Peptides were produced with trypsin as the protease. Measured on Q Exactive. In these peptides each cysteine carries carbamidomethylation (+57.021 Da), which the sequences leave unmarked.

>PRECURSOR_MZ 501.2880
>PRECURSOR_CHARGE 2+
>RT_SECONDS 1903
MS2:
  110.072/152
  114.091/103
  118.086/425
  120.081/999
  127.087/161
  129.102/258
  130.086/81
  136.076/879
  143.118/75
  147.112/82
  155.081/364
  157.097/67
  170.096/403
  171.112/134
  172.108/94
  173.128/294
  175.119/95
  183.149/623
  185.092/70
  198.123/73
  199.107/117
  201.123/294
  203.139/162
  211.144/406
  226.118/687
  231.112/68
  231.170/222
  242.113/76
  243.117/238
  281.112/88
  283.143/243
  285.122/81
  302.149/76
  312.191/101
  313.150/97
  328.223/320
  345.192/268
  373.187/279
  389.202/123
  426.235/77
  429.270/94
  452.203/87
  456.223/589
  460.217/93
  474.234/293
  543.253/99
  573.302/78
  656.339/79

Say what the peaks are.
* 118.086 = y1
* 231.170 = y2
* 328.223 = y3
* 429.270 = y4
* 201.123 = b2
* 426.235 = b5
* 573.302 = b6
* 656.339 = b7-H2O
* 173.128 = a2
* 226.118 = int PGA
* 242.113 = int SPG
* 312.191 = int TPL
* 313.150 = int SPGA
* 373.187 = int PGAF
* 474.234 = int PGAFT
* 120.081 = imm F

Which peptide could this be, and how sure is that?
ISPGAFTPLV
How sure: very strong

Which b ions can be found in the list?
b2, b5 and b6.

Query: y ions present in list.
y1, y2, y3 and y4.